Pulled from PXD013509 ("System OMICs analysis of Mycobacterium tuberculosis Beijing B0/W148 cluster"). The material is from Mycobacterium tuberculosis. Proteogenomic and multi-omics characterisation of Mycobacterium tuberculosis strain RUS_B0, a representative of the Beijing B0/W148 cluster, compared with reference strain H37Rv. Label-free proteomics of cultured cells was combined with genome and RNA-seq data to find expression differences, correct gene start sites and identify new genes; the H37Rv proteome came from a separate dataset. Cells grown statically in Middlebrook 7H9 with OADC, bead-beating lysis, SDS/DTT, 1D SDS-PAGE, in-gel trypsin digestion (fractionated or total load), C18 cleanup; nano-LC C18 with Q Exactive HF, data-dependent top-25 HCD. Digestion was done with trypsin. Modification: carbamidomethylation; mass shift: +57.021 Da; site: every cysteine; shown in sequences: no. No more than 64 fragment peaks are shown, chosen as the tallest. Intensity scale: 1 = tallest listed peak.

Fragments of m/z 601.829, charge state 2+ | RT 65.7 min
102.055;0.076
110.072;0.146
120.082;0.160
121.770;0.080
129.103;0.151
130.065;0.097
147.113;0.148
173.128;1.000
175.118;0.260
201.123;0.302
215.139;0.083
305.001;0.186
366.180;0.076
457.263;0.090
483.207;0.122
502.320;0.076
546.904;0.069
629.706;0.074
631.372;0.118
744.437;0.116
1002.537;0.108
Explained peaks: 147.113 -> y1, 502.320 -> y4, 631.372 -> y5, 744.437 -> y6, 1002.537 -> y8, 201.123 -> b2, 129.103 -> y1-H2O, 173.128 -> a2, 102.055 -> immonium E
Top hit: SIEELEELLK
Probability correct: 99%
Modified residues: none; Calculated monoisotopic mass: 1201.6442 Da; Intensity explained: 59%; Cleavages seen: 5 of 9; From protein: RNA polymerase-binding protein RbpA (rbpA, P9WHJ5)